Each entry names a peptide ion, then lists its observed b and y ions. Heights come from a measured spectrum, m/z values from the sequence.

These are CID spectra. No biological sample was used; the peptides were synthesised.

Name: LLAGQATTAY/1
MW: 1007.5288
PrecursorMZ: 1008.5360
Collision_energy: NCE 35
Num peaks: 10
455.21 31 y4
483.29 73 b5
526.25 42 y5
554.33 156 b6
654.31 31 y6
655.38 156 b7
711.33 83 y7
756.43 312 b8
782.37 219 y8
827.46 999 b9

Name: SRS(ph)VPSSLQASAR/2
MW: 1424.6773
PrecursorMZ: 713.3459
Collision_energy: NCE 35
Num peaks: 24
244.14 20 b2
333.19 30 y3
366.70 20 y7++
404.23 40 y4
410.22 20 y8++
411.14 20 b3
458.75 40 y9++
508.28 30 y10++
510.21 340 b4
511.74 60 b9++
532.28 70 y5
590.77 10 b11++
626.29 10 b12++
645.37 40 y6
694.29 40 b6
732.40 30 y7
781.32 20 b7
819.43 30 y8
894.41 30 b8
916.48 999 y9
1015.55 70 y10
1022.47 30 b9
1093.50 10 b10
1251.57 30 b12

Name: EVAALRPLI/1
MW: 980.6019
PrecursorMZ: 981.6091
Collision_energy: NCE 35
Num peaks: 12
300.16 10 b3
342.24 70 y3
371.19 50 b4
484.28 70 b5
498.34 50 y4
611.42 50 y5
640.38 929 b6
682.46 80 y6
737.43 30 b7
753.50 70 y7
850.51 500 b8
852.57 999 y8

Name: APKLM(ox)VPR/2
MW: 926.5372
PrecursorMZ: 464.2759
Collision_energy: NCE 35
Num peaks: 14
169.10 40 b2
175.12 10 y1
272.17 40 y2
279.16 10 b5++
297.19 80 b3
371.24 130 y3
380.23 999 y6++
410.28 90 b4
428.76 579 y7++
518.28 130 y4
557.31 20 b5
631.36 290 y5
656.38 30 b6
759.45 140 y6

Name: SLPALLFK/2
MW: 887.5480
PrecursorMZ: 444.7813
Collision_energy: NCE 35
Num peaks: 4
147.11 10 y1
201.12 220 b2
344.72 999 y6++
688.44 669 y6

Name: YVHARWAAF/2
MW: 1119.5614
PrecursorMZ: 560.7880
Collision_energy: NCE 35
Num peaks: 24
166.09 90 y1
236.12 40 b4++
237.12 40 y2
263.14 200 b2
308.16 30 y3
314.17 20 b5++
325.67 10 y5++
361.19 10 y6++
400.20 120 b3
407.21 40 b6++
429.72 999 y7++
442.73 210 b7++
471.24 50 b4
478.25 899 b8++
479.26 70 y8++
494.24 80 y4
627.34 40 b5
650.34 80 y5
721.38 190 y6
813.42 30 b6
858.44 130 y7
884.45 120 b7
955.49 170 b8
957.51 10 y8

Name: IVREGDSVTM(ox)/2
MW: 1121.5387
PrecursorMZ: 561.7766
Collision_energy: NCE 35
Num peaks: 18
166.05 120 y1
213.16 30 b2
267.10 569 y2
366.17 30 y3
369.26 100 b3
453.20 50 y4
455.70 10 y8++
479.25 90 b9++
498.30 50 b4
505.23 30 y9++
555.32 30 b5
625.25 20 y6
670.35 120 b6
754.29 60 y7
757.38 70 b7
856.45 999 b8
910.39 160 y8
957.50 629 b9

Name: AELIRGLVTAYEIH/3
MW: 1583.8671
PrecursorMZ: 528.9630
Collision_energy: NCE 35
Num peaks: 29
201.09 111 b2
269.16 67 y2
314.17 44 b3
316.66 44 y5++
367.18 400 y6++
377.23 178 b7++
398.20 200 y3
416.71 200 y7++
426.77 289 b8++
427.26 289 b4
473.26 178 y8++
477.29 222 b9++
501.77 222 y9++
512.81 400 b10++
561.27 599 y4
579.82 67 y10++
583.36 44 b5
594.34 44 b11++
632.30 266 y5
636.36 266 y11++
640.38 44 b6
658.86 44 b12++
692.90 999 y12++
715.41 22 b13++
733.35 488 y6
753.46 155 b7
757.42 44 y13++
832.42 89 y7
852.53 244 b8

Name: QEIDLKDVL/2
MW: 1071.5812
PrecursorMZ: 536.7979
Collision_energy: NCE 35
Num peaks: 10
258.11 111 b2
408.25 222 y7++
471.25 777 b8++
474.29 999 y4
486.22 222 b4
587.38 333 y5
599.30 111 b5
702.40 555 y6
815.49 444 y7
941.49 222 b8

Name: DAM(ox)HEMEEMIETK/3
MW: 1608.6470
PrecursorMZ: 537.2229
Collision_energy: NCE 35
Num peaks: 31
187.07 148 b2
245.65 62 y4++
248.16 234 y2
300.61 25 b5++
311.17 173 y5++
334.11 12 b3
366.13 197 b6++
375.69 86 y6++
377.20 370 y3
430.65 728 b7++
440.21 123 y7++
471.17 74 b4
490.29 999 y4
495.17 863 b8++
505.73 111 y8++
560.69 345 b9++
570.25 25 y9++
600.21 234 b5
617.23 210 b10++
621.33 801 y5
638.78 99 y10++
681.75 234 b11++
712.30 666 y11++
731.25 419 b6
732.28 481 b12++
747.82 25 y12++
750.37 604 y6
860.29 308 b7
879.41 173 y7
989.33 333 b8
1120.37 111 b9

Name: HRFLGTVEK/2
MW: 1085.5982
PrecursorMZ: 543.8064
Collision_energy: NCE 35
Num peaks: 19
276.16 241 y2
294.17 172 b2
356.70 103 b6++
375.22 172 y3
397.23 276 y7++
406.23 379 b7++
441.24 103 b3
470.75 964 b8++
475.28 103 y8++
476.27 103 y4
533.29 276 y5
554.32 172 b4
611.34 103 b5
646.38 69 y6
712.39 207 b6
793.45 379 y7
811.46 930 b7
940.50 999 b8
949.55 34 y8